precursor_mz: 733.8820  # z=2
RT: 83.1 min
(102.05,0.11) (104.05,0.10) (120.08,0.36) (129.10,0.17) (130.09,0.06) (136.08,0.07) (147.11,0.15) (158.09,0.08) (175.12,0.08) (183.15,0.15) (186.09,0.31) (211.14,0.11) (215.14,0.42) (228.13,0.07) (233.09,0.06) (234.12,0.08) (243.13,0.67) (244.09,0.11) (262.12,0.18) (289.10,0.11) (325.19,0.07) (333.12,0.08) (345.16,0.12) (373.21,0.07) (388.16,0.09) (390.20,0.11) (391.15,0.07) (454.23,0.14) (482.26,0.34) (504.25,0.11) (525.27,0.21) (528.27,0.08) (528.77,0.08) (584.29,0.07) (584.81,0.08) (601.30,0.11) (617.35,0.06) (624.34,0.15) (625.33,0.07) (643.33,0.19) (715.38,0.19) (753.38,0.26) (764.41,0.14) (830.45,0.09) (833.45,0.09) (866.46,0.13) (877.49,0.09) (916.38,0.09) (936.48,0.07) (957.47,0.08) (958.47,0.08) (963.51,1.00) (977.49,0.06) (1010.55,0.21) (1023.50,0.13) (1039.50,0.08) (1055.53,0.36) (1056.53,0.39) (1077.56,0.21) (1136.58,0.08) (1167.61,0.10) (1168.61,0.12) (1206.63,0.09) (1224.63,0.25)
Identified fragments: 963.51 -> y8, 243.13 -> b2, 215.14 -> a2, 120.08 -> imm(F), 482.26 -> y8²⁺, 753.38 -> y6, 1224.63 -> y10, 1077.56 -> y9, 525.27 -> y4, 262.12 -> int(FN), 129.10 -> y1-H2O, 183.15 -> int(PI-CO), 624.34 -> y5, 147.11 -> y1, 454.23 -> int(NPIE), 866.46 -> y7, 211.14 -> int(PI), 601.30 -> b5, 390.20 -> b3, 102.05 -> imm(E), 234.12 -> int(FN-CO), 136.08 -> imm(Y), 325.19 -> int(NPI), 130.09 -> y1-NH3
Proposed sequence: LEFNPIEVTNYK (very strong, 99%)
PTMs: none
Elemental formula: C68H103N15O21
Calculated mass: 1465.7453 Da
Error: +2.8 ppm
Share of listed intensity explained: 54%
Bonds covered: 8 of 11
Measured neutral mass: 1465.749 Da
Probably co-isolated: C(+57.02)QVLDGGGEILPSEVPHFSR [z=3] - 175.12 -> y1, 289.10 -> b2, 388.16 -> b3, 643.33 -> y5, 916.38 -> b9, 958.47 -> y8, 1055.53 -> y9, 1168.61 -> y10

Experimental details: Proteins were digested with trypsin. Acquisition: HCD on Orbitrap Exploris 480.